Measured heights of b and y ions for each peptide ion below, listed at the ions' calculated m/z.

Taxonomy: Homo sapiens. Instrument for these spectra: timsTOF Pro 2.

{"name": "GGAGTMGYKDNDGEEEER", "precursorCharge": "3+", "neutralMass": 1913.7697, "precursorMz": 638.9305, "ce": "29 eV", "mz": [243.109, 433.204, 562.247, 610.755, 691.289, 720.797, 741.794, 748.311, 786.318, 863.338, 865.352, 900.871, 929.381, 977.381, 1092.408], "intensity": [70, 87, 90, 78, 42, 95, 80, 70, 100, 50, 81, 52, 39, 50, 90], "ion": ["b4", "y3", "y4", "y10++", "y5", "y12++", "b15++", "y6", "y13++", "y7", "y15++", "y16++", "y17++", "y8", "y9"]}

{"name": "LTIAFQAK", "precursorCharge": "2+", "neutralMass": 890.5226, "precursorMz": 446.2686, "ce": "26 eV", "mz": [346.208, 493.277, 564.314, 677.398, 778.446], "intensity": [45, 81, 26, 100, 35], "ion": ["y3", "y4", "y5", "y6", "y7"]}

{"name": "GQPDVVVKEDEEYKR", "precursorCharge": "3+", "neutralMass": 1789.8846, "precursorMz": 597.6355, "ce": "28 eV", "mz": [283.140, 362.685, 466.277, 497.235, 598.793, 697.370, 803.410, 839.389, 968.432, 1096.527], "intensity": [46, 45, 80, 75, 59, 36, 100, 35, 38, 28], "ion": ["b3", "y5++", "y3", "b5", "b11++", "y11++", "y13++", "y6", "y7", "y8"]}